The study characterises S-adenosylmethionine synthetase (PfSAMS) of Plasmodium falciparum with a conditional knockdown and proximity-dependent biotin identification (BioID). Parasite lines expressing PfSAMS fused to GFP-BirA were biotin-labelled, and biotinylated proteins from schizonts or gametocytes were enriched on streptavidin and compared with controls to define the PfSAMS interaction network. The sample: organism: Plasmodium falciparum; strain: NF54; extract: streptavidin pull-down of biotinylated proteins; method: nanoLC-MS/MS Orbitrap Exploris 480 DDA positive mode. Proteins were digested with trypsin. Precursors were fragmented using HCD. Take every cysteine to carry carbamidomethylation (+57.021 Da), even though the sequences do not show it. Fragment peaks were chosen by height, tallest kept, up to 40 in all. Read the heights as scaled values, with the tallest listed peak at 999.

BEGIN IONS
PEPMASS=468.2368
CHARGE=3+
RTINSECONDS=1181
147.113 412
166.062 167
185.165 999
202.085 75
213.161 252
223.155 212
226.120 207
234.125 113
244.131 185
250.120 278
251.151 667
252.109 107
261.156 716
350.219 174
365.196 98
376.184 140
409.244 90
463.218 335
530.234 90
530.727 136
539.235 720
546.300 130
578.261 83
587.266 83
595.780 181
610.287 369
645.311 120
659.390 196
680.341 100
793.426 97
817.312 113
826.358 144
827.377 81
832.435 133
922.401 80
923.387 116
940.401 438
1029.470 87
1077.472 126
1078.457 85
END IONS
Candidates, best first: {"IVLHNSEFSDNK": "99%"}
Modified residues: none; Formula: C61H95N17O21; Theoretical neutral mass: 1401.6888 Da; Precursor error: -0.2 ppm; Intensity explained: 79%; Cleavages seen: 10 of 11; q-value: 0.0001; Order taken from the database: S6-E7
Ion assignments: y1 (147.113), a2 (185.165), int NS (202.085), b2 (213.161), int LH-CO (223.155), y2-NH3 (244.131), int LH (251.151), int HN (252.109), y2 (261.156), int VLH (350.219), int LHN (365.196), y3 (376.184), y4 (463.218), y9-H2O^2+ (530.234), y9-NH3^2+ (530.727), y9^2+ (539.235), y10-NH3^2+ (587.266), y10^2+ (595.780), y5 (610.287), y11^2+ (645.311), b7 (793.426), y7 (826.358), y8-H2O (922.401), y8-NH3 (923.387), y8 (940.401), y9 (1077.472)